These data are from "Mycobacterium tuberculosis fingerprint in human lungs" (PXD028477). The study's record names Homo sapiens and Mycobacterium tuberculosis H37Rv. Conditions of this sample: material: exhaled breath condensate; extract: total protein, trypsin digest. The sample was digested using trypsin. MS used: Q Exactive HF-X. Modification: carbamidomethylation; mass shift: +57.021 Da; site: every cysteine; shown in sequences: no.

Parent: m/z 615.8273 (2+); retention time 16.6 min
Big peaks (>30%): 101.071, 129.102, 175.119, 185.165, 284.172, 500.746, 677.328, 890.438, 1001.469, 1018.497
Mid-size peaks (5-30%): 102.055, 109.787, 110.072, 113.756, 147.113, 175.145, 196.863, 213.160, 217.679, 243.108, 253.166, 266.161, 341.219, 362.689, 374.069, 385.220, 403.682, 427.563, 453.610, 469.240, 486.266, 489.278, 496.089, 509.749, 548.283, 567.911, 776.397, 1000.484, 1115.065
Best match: LVQNVEYTHK (near certain)
Modified residues: none
Chemical formula: C55H87N15O17
Precursor error: -0.3 ppm
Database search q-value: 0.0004
Protein: Elongation factor G (fusA, P9WNM7)
Position in protein: 494-503
Taxon: Mycobacterium tuberculosis
Neutral mass: 1229.640 Da
Peak annotations:
ion	m/z
y1	147.113
y2	284.172
y3	385.220
y4	548.283
y5	677.328
y6	776.397
y7	890.438
y8	1018.497
y8++	509.749
b2	213.160
b3	341.219
y1-H2O	129.102
y2-H2O	266.161
y8-H2O	1000.484
y8-NH3	1001.469
y8-H2O++	500.746
a2	185.165
int. QN	243.108
imm(Q)	101.071
imm(E)	102.055
imm(H)	110.072